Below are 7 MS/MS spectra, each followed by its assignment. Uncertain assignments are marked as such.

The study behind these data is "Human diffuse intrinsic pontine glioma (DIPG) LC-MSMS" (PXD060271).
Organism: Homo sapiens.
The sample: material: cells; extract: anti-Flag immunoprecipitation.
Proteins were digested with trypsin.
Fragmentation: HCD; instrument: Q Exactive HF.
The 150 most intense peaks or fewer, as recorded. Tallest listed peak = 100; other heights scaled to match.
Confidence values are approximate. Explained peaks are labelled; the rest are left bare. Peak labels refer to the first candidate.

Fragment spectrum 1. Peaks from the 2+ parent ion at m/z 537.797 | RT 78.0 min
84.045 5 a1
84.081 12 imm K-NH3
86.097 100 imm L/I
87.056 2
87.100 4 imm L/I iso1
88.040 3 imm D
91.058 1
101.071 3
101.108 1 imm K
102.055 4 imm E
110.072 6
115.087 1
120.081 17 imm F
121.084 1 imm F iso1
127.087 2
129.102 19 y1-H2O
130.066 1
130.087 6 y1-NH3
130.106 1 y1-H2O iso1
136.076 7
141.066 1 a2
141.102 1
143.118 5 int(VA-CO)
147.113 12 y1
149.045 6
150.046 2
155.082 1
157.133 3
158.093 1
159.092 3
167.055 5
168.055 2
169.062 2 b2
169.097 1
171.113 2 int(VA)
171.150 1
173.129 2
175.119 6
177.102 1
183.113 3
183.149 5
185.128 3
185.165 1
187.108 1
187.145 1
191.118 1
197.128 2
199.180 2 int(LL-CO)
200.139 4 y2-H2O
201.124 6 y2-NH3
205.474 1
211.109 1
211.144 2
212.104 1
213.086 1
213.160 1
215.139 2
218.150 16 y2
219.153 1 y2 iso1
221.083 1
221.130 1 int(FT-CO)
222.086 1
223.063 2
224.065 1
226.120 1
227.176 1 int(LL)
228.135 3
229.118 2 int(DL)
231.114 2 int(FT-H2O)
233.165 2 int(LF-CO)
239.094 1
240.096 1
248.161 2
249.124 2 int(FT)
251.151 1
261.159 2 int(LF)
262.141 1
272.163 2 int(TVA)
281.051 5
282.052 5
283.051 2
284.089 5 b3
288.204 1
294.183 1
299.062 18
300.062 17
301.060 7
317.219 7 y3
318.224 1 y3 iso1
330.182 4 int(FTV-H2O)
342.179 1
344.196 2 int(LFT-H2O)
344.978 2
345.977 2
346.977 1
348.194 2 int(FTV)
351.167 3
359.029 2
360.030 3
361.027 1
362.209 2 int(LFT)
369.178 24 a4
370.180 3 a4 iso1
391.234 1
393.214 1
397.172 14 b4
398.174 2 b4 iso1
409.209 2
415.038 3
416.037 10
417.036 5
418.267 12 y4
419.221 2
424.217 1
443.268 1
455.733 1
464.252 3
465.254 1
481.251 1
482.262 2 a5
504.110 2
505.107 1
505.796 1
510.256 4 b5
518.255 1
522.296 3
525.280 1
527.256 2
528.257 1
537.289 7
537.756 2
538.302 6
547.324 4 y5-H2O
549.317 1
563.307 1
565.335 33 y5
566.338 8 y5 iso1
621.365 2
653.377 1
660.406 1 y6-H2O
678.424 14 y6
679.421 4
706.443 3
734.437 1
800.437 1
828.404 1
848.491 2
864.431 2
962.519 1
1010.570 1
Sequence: [-18.0106]-EGDLLFTVAK (prob. 0.75)

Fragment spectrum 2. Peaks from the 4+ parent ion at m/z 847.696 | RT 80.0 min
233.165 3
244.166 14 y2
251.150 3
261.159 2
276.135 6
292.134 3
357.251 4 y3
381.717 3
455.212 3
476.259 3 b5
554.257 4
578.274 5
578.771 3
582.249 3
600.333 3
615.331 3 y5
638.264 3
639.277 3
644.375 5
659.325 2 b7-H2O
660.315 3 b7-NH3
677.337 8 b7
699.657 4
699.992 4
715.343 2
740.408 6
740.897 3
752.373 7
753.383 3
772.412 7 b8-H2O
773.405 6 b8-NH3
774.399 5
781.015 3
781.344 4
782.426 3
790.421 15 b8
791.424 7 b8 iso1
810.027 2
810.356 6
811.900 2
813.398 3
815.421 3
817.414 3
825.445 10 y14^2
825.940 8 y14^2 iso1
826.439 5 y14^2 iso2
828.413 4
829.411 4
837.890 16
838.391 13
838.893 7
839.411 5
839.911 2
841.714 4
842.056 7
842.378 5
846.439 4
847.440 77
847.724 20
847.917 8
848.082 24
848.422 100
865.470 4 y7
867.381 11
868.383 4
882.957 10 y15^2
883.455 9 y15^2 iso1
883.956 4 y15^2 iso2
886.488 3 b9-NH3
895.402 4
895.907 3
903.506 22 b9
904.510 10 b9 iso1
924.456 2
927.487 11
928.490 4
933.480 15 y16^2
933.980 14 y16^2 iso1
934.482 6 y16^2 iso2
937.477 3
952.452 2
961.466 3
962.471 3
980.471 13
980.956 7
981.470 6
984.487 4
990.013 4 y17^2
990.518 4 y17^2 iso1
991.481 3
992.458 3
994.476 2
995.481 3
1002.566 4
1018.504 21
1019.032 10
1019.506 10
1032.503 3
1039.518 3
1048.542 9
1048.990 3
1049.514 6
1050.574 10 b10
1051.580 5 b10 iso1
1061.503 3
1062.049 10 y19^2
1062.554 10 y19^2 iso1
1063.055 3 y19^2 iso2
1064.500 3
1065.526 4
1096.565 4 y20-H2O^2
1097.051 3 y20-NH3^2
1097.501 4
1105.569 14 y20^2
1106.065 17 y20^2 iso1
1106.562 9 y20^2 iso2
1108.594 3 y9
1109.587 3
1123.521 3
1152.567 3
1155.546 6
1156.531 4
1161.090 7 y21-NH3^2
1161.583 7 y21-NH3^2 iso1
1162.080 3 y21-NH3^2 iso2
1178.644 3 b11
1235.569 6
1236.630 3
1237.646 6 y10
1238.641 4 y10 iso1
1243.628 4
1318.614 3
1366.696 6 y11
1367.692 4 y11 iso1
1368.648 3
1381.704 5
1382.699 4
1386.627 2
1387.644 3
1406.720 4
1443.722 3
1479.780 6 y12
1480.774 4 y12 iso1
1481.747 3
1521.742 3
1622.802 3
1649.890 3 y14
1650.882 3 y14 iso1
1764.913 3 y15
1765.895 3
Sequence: GPHLANSILFQSSGLTN[+0.9840]GIIEEKDIHEELPK (prob. 0.99)
Calculated mass: 3386.7358 Da
Backbone bonds with an ion: 19 of 30
Order taken from the database: G1-A5, N6-S7, S13-G14, G18-I19, K23-D24, I25-H26, P30-K31

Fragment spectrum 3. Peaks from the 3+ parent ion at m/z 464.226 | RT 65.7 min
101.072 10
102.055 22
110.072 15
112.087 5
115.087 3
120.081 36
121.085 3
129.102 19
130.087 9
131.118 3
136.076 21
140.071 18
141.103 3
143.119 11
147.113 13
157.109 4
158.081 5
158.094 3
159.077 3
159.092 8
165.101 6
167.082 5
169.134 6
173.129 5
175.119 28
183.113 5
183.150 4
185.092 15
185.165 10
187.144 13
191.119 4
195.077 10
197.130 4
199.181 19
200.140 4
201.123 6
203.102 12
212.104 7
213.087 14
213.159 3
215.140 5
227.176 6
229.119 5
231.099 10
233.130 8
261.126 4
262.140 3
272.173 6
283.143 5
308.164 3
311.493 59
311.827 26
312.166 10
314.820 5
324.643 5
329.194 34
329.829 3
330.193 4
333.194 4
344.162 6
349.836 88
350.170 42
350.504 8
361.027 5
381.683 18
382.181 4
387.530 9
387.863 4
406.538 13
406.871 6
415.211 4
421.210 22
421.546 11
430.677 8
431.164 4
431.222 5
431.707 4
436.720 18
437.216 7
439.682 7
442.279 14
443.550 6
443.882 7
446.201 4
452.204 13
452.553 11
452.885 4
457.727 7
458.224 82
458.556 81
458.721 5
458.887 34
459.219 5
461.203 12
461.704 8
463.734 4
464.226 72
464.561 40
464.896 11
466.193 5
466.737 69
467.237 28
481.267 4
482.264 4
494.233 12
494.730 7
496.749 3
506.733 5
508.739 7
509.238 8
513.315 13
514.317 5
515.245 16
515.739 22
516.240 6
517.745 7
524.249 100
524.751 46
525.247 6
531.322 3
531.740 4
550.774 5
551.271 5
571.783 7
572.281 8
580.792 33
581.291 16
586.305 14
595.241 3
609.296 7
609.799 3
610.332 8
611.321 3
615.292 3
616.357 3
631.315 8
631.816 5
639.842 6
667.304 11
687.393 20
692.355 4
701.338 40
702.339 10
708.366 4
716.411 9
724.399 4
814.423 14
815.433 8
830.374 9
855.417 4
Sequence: none found

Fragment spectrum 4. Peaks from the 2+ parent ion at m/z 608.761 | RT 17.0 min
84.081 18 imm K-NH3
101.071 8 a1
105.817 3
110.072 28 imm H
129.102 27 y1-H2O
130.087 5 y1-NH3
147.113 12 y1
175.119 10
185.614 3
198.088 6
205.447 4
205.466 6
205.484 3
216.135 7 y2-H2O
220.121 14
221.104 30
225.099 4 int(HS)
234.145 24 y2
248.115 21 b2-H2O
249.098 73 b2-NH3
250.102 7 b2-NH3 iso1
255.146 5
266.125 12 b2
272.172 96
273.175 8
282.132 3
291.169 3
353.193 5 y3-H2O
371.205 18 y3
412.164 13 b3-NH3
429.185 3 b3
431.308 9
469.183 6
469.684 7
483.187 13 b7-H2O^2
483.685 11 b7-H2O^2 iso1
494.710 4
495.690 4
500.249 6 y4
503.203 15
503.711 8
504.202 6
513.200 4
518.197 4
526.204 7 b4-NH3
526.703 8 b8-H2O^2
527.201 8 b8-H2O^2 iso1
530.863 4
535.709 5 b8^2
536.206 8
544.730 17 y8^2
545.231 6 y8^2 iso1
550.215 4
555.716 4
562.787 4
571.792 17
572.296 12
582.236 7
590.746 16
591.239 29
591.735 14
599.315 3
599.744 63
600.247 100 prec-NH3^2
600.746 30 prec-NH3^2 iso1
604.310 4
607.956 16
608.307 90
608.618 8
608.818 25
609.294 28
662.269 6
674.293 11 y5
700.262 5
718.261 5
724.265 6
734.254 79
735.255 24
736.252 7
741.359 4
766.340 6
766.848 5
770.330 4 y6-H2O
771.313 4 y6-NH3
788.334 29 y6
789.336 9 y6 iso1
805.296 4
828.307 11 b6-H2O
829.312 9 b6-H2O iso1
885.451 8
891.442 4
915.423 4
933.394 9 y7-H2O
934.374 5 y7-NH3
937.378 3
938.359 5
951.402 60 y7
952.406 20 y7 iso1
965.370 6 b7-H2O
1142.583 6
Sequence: QHYNC[+71.0371]EHSK (prob. 0.90)
Calculated mass: 1215.5091 Da
Backbone bonds with an ion: 8 of 8
Order taken from the database: none

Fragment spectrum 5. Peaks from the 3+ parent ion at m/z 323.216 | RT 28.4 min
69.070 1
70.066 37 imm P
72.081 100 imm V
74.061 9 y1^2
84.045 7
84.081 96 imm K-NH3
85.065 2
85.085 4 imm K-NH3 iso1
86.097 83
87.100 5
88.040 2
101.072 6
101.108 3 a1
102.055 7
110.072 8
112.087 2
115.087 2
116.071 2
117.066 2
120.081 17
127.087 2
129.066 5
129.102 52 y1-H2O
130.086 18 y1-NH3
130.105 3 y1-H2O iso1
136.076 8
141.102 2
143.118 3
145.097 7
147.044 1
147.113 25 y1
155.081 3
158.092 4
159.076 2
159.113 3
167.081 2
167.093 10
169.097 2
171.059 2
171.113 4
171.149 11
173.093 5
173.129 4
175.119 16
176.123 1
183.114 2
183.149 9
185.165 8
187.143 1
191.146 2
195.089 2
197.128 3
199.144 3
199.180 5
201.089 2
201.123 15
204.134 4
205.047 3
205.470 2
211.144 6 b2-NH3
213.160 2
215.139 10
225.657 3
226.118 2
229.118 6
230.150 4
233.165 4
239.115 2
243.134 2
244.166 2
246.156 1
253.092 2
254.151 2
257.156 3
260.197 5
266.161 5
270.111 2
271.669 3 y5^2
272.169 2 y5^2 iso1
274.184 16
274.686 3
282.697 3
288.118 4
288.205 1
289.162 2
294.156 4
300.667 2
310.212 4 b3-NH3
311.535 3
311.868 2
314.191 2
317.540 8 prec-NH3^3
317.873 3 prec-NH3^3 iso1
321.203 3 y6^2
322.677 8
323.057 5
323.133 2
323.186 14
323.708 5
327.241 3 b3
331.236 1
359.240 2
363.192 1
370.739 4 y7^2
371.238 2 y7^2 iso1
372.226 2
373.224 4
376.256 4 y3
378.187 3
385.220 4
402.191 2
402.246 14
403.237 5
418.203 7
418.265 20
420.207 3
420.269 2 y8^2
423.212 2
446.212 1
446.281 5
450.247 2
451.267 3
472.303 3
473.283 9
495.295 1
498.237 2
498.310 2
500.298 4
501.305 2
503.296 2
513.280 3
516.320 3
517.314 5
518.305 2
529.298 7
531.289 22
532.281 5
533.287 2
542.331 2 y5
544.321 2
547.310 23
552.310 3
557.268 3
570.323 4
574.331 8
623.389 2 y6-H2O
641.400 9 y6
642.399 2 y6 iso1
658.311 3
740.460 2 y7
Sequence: KVVVS[-18.0106]PTKK (prob. 0.25) / KVVVSPT[-18.0106]KK (prob. 0.05)
Too few site-determining ions to place the modification firmly.

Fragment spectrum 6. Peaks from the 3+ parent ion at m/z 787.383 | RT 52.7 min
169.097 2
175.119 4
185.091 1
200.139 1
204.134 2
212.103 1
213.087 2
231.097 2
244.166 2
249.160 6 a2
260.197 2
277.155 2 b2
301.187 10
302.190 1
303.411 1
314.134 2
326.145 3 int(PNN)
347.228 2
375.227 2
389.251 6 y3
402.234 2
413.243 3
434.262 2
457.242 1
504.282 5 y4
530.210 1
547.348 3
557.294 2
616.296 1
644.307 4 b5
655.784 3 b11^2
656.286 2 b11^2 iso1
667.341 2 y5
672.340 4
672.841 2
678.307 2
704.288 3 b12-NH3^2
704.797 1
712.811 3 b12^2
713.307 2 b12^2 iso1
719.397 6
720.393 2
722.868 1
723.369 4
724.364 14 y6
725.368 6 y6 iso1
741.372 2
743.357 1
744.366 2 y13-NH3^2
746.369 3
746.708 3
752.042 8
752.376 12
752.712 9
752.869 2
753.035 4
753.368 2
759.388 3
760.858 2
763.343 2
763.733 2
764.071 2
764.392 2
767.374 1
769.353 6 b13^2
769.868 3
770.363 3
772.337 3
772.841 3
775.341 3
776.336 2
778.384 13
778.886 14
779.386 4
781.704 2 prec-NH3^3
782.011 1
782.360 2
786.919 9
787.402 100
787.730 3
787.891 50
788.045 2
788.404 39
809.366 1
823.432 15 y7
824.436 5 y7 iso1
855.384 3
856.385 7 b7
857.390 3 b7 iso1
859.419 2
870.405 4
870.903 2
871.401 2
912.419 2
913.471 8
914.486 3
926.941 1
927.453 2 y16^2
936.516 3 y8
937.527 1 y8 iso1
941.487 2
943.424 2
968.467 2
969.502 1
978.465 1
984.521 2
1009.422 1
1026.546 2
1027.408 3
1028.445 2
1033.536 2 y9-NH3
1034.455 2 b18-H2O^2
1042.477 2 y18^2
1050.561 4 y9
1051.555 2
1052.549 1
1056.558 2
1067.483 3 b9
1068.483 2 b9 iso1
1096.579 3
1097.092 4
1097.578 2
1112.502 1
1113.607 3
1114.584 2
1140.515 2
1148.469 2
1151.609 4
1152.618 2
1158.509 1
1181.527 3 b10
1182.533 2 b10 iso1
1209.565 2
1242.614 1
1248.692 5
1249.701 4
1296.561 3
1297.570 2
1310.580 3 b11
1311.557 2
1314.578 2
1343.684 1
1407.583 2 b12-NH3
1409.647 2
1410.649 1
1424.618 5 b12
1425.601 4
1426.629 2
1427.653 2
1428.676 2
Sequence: YLTEHPDPNNENIVGYN[+0.9840]NKK (prob. 0.40)

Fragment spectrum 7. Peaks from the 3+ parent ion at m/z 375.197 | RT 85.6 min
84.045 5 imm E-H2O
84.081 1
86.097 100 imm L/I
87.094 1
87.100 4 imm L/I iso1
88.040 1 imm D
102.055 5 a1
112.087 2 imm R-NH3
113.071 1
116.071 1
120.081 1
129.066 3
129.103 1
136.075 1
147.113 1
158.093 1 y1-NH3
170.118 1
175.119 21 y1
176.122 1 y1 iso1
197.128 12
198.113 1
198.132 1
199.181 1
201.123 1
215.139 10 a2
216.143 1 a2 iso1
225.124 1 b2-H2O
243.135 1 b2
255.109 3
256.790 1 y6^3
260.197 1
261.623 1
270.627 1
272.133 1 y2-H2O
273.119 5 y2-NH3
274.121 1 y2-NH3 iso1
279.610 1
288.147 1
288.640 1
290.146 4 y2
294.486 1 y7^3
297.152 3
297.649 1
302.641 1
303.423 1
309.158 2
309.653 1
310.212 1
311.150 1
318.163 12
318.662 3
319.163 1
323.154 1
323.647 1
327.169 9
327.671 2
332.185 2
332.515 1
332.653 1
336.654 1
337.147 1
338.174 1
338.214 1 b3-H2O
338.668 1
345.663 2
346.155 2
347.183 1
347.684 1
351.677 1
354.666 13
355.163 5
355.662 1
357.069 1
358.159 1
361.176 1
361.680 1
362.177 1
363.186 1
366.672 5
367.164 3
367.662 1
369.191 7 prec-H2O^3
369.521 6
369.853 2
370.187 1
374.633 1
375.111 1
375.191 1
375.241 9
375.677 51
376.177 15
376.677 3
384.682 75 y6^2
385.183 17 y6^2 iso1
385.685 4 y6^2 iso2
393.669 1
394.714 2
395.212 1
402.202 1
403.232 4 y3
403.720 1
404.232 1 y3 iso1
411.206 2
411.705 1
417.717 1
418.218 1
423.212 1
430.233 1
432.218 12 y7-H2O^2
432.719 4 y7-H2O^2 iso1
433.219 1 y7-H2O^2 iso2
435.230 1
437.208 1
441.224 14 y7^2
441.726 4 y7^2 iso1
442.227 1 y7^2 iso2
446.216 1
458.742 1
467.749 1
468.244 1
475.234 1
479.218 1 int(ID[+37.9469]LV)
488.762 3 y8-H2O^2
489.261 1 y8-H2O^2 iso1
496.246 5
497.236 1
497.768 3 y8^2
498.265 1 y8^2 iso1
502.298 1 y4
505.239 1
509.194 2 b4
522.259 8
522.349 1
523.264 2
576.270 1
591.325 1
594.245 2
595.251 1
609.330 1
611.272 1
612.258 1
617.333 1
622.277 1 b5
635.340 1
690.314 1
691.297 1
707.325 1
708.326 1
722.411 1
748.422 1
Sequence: EIIDLVLDR with a calcium ion in place of two protons (+37.947 Da) (unlocalised) (prob. 0.90)